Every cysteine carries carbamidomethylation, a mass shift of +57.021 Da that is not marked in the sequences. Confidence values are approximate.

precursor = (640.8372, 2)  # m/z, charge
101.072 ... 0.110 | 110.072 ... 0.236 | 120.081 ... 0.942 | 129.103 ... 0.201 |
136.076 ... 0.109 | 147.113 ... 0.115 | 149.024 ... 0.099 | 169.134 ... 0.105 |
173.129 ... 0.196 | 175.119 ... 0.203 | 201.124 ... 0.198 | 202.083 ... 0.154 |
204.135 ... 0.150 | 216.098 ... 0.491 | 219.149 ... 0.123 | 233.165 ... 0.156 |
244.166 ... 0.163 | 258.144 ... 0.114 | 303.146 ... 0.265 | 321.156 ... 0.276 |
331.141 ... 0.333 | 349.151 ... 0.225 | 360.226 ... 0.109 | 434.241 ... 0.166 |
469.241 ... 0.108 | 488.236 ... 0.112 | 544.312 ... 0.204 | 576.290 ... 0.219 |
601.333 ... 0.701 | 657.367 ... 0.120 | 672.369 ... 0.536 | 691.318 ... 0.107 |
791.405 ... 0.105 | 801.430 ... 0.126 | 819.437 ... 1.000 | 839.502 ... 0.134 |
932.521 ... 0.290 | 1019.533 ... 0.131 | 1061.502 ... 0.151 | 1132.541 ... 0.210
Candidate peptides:
#1 GGSFIFAGPSGVGK (99%)
Modifications: none; Theoretical neutral mass: 1279.6561 Da; Precursor error: +2.9 ppm; Explained intensity: 56%; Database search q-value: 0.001; From protein: ATP-dependent Clp protease ATP-binding subunit ClpC1 (clpC4, A0ABY3Z1N9); Position in protein: 542-555; Observed mass: 1279.660 Da; Termini: one end was not made by the enzyme; Order not fixed by the main ion series: G1-S3, P9-S10, G11-V12
Fragment assignments:
120.081 imm F
129.103 y1-H2O+
147.113 y1+
202.083 b3+
204.135 y2+
321.156 a4+
331.141 b4-H2O+
349.151 b4+
360.226 y4+
544.312 y6+
601.333 y7+
672.369 y8+
801.430 y9-H2O+
819.437 y9+
932.521 y10+

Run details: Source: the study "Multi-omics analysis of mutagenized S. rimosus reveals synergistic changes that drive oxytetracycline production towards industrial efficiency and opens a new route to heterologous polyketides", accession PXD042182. The sample derives from Streptomyces rimosus subsp. rimosus. Cleavage enzyme: trypsin. Instrument of acquisition: Q Exactive HF. Multiply charged fragments may be listed at their singly charged m/z, since the data were charge-deconvoluted.